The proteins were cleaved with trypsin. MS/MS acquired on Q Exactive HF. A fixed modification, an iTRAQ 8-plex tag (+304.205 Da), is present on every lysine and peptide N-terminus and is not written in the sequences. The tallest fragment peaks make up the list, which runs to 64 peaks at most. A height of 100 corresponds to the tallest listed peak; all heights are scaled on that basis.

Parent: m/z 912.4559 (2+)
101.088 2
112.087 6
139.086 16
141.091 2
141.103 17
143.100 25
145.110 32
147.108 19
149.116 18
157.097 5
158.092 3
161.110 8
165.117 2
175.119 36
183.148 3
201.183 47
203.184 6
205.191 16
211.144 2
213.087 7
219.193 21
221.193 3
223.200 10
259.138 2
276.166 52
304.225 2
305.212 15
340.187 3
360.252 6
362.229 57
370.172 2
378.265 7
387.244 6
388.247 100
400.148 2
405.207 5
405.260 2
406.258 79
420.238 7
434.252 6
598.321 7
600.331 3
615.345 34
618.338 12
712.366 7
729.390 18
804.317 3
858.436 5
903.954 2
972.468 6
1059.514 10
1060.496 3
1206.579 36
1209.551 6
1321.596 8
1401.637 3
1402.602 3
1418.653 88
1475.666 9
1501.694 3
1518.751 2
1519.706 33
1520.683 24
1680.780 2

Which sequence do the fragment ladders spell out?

At charge 2+, a precursor m/z of 912.4559 gives a neutral mass of 1822.897 Da.

With water plus a proton (19.018) as the starting point, the y ladder from the C-terminus reads:
y1 175.119: +156.101 = R
y2 276.166: +101.047 = T
y3 405.207: +129.041 = E
y5 615.345: +210.138 = perhaps L/I + P (order unknown)
y6 729.390: +114.045 = N
y7 858.436: +129.046 = E
y8 972.468: +114.032 = N
y9 1059.514: +87.046 = S
y10 1206.579: +147.065 = F
y11 1321.596: +115.017 = D
y12 1418.653: +97.057 = P
Delta (MH+ - last y): 405.25 = T with the terminal +304.21

b-ion series, N-terminus onward, starting at 1.007 (a proton):
b1 406.258: +405.251 = T with the terminal +304.21
b3 618.338: +212.080 = perhaps D + P (order unknown)
b ion 1209.551: +591.213 = an unresolved gap

These steps get as far as TPDFSNEN(210.138 Da)ETR, leaving the gaps open.

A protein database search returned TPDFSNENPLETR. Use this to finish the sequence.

Gap 210.138 -> PL (210.137)
The peptide's calculated mass is 1822.900 Da.

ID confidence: confident, 99%
Fragment annotation:
1418.653  y12
406.258  b1
276.166  y2
175.119  y1
1206.579  y10
615.345  y5
729.390  y6
305.212  whole tag
618.338  b3
1059.514  y9
1321.596  y11
712.366  y6-NH3
598.321  y5-NH3
213.087  internal-PD
378.265  a1
1209.551  b8
972.468  y8
112.087  imm(R-NH3)
858.436  y7
405.207  y3
1401.637  y12-NH3
600.331  b3-H2O
158.092  y1-NH3
183.148  internal-PL-CO
340.187  internal-PLE
903.954  prec-NH3 2+
211.144  internal-PL
259.138  y2-NH3